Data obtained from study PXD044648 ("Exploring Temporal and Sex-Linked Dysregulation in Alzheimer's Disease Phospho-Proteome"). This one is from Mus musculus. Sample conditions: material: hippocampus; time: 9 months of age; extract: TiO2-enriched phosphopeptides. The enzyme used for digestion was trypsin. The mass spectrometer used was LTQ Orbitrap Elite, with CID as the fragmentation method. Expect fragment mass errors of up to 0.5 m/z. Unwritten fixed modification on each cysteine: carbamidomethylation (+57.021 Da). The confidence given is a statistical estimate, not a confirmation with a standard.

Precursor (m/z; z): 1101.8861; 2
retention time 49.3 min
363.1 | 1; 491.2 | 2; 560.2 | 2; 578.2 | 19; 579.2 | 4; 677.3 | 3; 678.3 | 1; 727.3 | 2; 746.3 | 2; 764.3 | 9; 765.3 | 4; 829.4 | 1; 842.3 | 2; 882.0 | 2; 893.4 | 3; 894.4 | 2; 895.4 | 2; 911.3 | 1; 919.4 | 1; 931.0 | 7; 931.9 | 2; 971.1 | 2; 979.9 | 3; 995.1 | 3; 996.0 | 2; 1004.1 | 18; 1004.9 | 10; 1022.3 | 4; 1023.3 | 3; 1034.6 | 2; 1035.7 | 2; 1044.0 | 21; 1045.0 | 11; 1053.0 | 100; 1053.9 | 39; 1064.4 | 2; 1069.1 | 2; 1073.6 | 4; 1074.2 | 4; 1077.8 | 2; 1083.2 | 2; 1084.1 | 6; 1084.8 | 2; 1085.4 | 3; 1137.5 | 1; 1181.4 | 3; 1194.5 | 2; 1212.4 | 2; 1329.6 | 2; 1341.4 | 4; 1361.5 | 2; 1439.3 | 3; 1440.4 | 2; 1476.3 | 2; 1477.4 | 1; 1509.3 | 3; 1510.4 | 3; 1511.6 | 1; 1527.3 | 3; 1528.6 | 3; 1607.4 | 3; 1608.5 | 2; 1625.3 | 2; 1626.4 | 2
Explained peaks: 363.1 y3 +TDK | 491.2 y4 +Q | 578.2 y5 +S | 677.3 y6 +V | 764.3 y7 +S | 893.4 y8 +E | 1022.3 y9 +E | 1361.5 y12 +S[Phospho]GD | 1476.3 y13 +D | 979.9 y17(2+) | 842.3 b7 | 1439.3 b12 | 895.4 y16-98(2+) | 931.0 y17-98(2+) | 911.3 b8-98 | 1083.2 b10-98 | 1212.4 b11-98 | 1341.4 b12-98 | 1509.3 b13-17 | 1527.3 b14-98 | 1607.4 b14-18 | 1053.0 p-98(2+) | 579.2 y5 iso1 | 678.3 y6 iso1 | 765.3 y7 iso1 | 894.4 y8 iso1 | 1023.3 y9 iso1 | 1440.4 b12 iso1 | 1477.4 y13 iso1 | 1510.4 b13-17 iso1 | 1608.5 b14-18 iso1
Top candidate: MLAES[Phospho]DDS[Phospho]GDEESVSQTDK 99%
PTMs: phosphorylation on S5 and phosphorylation on S8
Molecular formula: C79H129N21O46P2S
Calculated mass: 2201.7597 Da
Precursor error: -0.9 ppm
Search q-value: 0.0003
Protein match: Oxysterol-binding protein 1 (Osbp, Q3B7Z2)
Location: 184-202
Species: Mus musculus
Neutral mass: 2201.758 Da
Order not fixed by the main ion series: M1-L2, A3-D6, S8-D10, T17-K19